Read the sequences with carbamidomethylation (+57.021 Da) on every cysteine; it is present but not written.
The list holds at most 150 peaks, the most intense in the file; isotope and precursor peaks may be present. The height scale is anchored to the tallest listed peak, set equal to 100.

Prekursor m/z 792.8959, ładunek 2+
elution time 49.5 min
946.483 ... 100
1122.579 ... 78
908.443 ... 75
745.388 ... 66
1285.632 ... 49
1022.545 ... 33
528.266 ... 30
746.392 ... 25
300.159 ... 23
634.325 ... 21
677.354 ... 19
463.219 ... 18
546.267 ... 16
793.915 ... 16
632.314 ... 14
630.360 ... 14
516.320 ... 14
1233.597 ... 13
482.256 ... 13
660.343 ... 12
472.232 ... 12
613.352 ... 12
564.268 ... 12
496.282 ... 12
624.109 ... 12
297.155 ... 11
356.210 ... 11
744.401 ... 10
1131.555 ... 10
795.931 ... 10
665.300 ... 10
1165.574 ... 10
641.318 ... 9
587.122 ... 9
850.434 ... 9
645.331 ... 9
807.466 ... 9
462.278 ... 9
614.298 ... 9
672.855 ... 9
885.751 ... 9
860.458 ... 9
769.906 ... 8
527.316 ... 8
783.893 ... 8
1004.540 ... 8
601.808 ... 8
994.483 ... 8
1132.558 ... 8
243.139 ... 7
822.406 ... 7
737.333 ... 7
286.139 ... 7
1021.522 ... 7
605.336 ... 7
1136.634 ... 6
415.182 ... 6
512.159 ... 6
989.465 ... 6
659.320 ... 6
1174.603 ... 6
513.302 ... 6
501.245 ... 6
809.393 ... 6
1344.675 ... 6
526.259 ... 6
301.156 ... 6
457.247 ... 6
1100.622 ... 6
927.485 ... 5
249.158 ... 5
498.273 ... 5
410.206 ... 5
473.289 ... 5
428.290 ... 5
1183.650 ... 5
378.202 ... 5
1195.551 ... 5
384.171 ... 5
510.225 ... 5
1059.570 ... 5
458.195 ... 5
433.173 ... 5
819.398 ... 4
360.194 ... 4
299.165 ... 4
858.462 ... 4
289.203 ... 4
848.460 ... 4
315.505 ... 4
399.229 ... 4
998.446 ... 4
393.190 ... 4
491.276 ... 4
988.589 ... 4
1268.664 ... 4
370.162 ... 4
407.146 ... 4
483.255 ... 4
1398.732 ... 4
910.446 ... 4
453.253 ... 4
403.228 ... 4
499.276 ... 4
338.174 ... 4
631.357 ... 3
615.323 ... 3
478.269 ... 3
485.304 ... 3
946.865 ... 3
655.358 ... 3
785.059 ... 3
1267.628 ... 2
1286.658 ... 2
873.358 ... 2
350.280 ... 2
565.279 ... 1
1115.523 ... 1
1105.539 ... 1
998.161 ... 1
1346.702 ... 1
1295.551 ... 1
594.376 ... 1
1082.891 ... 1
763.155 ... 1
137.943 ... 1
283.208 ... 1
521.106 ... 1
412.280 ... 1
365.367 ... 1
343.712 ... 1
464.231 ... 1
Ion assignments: 403.228 (y3) | 516.320 (y4) | 630.360 (y5) | 745.388 (y6) | 908.443 (y7) | 1021.522 (y8) | 1122.579 (y9) | 1285.632 (y10) | 1398.732 (y11) | 300.159 (b3) | 463.219 (b4) | 564.268 (b5) | 677.354 (b6) | 1105.539 (y9-NH3) | 1267.628 (y10-H2O) | 634.325 (y10-H2O²⁺) | 546.267 (b5-H2O) | 822.406 (b7-H2O) | 783.893 (precursor-H2O²⁺) | 360.194 (int(LYT-H2O)) | 378.202 (int(LYT)) | 746.392 (y6 isotope)
Putative peptide: DALYTLYDNLDLR
Assignment confidence: 99%
Elemental formula: C71H109N17O24; Cleavages seen: 9 of 12; Measured neutral mass: 1583.777 Da

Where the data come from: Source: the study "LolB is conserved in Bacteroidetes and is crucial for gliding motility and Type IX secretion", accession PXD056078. Taxon: Flavobacterium johnsoniae. Proteins were digested with trypsin. Tandem mass spectra were obtained on timsTOF Pro.